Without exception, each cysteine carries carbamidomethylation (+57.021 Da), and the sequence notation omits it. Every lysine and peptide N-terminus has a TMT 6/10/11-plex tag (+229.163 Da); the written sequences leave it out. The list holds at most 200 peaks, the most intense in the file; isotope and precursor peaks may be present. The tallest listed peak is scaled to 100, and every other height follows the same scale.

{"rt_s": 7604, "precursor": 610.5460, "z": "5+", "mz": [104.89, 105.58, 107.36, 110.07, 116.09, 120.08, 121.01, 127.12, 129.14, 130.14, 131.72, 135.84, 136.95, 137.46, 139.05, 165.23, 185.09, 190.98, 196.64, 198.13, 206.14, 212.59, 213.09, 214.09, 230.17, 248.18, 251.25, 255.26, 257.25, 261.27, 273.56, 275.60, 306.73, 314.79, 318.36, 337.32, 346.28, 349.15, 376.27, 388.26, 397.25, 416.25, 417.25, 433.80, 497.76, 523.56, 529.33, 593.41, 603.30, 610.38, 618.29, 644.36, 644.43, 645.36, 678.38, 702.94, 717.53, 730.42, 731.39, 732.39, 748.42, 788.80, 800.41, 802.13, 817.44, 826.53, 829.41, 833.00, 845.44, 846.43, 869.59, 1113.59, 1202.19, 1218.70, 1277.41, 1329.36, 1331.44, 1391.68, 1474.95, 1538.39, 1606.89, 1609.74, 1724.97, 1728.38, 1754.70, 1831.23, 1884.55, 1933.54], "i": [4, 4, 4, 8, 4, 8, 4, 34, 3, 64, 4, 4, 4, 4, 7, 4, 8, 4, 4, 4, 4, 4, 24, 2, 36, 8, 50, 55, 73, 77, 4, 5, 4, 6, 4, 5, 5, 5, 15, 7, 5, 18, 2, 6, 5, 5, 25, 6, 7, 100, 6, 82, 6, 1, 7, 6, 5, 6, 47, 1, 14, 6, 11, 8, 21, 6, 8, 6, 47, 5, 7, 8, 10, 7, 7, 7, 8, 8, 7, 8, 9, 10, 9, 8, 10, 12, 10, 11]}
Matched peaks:
  127.12 reporter
  129.14 reporter
  130.14 reporter
  230.17 intact tag
  376.27 y1
  388.26 a1
  416.25 b1
  417.25 b1 isotope
  529.33 b2
  644.36 b3
  645.36 b3 isotope
  731.39 b4
  817.44 a5
  845.44 b5
  846.43 b5 isotope
Proposed sequence: WLDSNPDATTEELKEQKK
Reliability: 0.90
Matched intensity: 34%
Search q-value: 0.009
Protein's organism: Mytilus galloprovincialis
Neutral mass: 3047.694 Da
Order not fixed by the main ion series: P6-K17

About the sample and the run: Organism of origin: Mytilus galloprovincialis. Experimental condition: run type: fraction series; material: gills; mixed conditions: control, solvent control (acetone) and TDCPP 10 µg/L at 7 and 28 days; extract: high pH reversed-phase peptide fraction; fraction: fraction 5. Digest: trypsin. The experiment used LTQ Orbitrap Elite as its mass spectrometer.